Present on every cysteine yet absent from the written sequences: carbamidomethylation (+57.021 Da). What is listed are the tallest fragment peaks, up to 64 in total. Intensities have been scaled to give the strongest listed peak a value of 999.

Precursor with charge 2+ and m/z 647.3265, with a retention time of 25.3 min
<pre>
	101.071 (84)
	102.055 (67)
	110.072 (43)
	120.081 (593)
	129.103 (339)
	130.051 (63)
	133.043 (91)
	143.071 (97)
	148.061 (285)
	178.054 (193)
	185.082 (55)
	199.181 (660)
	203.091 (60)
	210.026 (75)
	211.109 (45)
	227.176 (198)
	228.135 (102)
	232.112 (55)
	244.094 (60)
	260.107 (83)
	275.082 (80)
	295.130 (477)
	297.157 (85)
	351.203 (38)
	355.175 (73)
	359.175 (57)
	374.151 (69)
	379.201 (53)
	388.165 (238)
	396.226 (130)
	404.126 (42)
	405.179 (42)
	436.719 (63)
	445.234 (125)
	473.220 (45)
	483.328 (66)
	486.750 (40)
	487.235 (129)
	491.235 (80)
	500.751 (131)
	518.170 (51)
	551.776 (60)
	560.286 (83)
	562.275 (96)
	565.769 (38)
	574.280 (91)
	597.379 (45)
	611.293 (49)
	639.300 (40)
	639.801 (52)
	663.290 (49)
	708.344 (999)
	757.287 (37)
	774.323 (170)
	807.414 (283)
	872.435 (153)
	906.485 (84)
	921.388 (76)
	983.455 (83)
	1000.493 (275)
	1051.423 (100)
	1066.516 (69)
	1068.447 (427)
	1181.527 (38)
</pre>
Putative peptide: LNCVVPGQAHAQ
How sure: high
Molecular formula: C54H88N18O17S
Monoisotopic mass: 1292.6296 Da
Precursor mass error: +6.9 ppm
Protein's organism: Homo sapiens
Neutral mass: 1292.638 Da
Ions assigned:
<pre>
	101.071 (84) = Q immonium
	102.055 (67) = ?
	110.072 (43) = H immonium
	120.081 (593) = ?
	129.103 (339) = ?
	130.051 (63) = y1-NH3
	133.043 (91) = C(cam) immonium
	143.071 (97) = ?
	148.061 (285) = ?
	178.054 (193) = ?
	185.082 (55) = ?
	199.181 (660) = ?
	203.091 (60) = ?
	210.026 (75) = ?
	211.109 (45) = b2-NH3
	227.176 (198) = ?
	228.135 (102) = b2
	232.112 (55) = ?
	244.094 (60) = ?
	260.107 (83) = ?
	275.082 (80) = ?
	295.130 (477) = ?
	297.157 (85) = ?
	351.203 (38) = ?
	355.175 (73) = y3
	359.175 (57) = int. CVV
	374.151 (69) = int. NCV
	379.201 (53) = ?
	388.165 (238) = b3
	396.226 (130) = ?
	404.126 (42) = ?
	405.179 (42) = ?
	436.719 (63) = ?
	445.234 (125) = y9-NH3^2
	473.220 (45) = int. NCVV
	483.328 (66) = ?
	486.750 (40) = ?
	487.235 (129) = b4
	491.235 (80) = int. PGQAH
	500.751 (131) = ?
	518.170 (51) = ?
	551.776 (60) = ?
	560.286 (83) = ?
	562.275 (96) = int. PGQAHA
	565.769 (38) = b11-NH3^2
	574.280 (91) = ?
	597.379 (45) = ?
	611.293 (49) = y6
	639.300 (40) = ?
	639.801 (52) = ?
	663.290 (49) = ?
	708.344 (999) = y7
	757.287 (37) = ?
	774.323 (170) = ?
	807.414 (283) = y8
	872.435 (153) = ?
	906.485 (84) = y9
	921.388 (76) = ?
	983.455 (83) = ?
	1000.493 (275) = ?
	1051.423 (100) = ?
	1066.516 (69) = y10
	1068.447 (427) = ?
	1181.527 (38) = ?
</pre>

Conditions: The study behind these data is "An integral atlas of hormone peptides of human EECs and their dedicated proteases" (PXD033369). Origin (species): Homo sapiens. Experimental condition: genotype: wild type. A protease was not used on the sample before the peptides were measured. Instrument of acquisition: Orbitrap Exploris 480.